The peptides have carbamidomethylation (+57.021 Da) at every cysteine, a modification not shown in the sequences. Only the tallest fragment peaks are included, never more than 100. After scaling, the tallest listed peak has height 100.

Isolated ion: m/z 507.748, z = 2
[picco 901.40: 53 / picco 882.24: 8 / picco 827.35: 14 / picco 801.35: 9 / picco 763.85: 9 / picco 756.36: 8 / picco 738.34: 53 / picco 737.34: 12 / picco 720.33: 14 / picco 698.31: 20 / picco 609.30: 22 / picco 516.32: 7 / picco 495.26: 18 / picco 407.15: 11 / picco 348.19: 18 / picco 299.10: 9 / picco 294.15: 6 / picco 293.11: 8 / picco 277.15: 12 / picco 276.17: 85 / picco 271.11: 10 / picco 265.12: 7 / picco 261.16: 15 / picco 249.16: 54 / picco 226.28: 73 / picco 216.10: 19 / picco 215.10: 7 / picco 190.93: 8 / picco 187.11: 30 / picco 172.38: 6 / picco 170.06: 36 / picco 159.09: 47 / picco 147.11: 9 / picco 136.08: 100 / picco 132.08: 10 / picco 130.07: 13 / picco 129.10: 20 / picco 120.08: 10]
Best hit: IYENFSNK [99%]
Chemical formula: C46H67N11O15
Calculated monoisotopic mass: 1013.4818 Da
Bond coverage: 7 of 7
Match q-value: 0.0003
Protein: DNA-directed RNA polymerase subunit beta N-terminal section (rpoB1, Q8HTL6)
Location: 250-257
Taxon: Chlamydomonas reinhardtii
Observed mass: 1013.481 Da
Residues whose order the peaks leave open: none
Peak assignments: 136.08: imm. Y, 249.16: a2, 901.40: y7, 738.34: y6, 609.30: y5, 129.10: y1-H2O, 348.19: y3, 495.26: y4, 261.16: y2, 720.33: y6-H2O, 277.15: b2, 407.15: internal YEN, 120.08: imm. F, 147.11: y1, 293.11: internal YE, 265.12: internal YE-CO

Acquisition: Species listed for the study: Synechocystis sp. PCC 6803 and Chlamydomonas reinhardtii. Digitonin lysis, anti-VIPP1 (Protein A Dynabeads) or anti-FLAG M2 immunoprecipitation, SDS-PAGE, in-gel reduction, alkylation and trypsin digestion; nano-LC C18 with Orbitrap Exploris 480 FAIMS DDA or Orbitrap Astral DIA. Sample details: extract: co-immunoprecipitation eluate, in-gel trypsin digest. Peptides were generated by digestion with trypsin. Tandem mass spectra were obtained by HCD.